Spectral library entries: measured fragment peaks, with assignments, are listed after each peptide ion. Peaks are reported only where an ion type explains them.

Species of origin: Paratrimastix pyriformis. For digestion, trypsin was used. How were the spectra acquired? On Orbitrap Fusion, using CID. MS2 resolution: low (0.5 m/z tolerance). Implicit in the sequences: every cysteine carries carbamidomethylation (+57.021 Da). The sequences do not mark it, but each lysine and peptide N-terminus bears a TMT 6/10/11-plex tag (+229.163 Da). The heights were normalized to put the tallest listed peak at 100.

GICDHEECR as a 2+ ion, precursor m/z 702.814
675.3	100 <b4>
730.3	95 <y5>
1070.5	23 <b7>
335.1	16 <y2>
606.9	14 <b8-H2O²⁺>
941.4	13 <b6>
693.6	11 <precursor-H2O²⁺>
657.3	10 <b4-H2O>
676.4	6 <b4 iso1>
372.3	6 <a2>
1005.2	5 <y7>
731.4	5 <y5 iso1>
Probability correct: 98%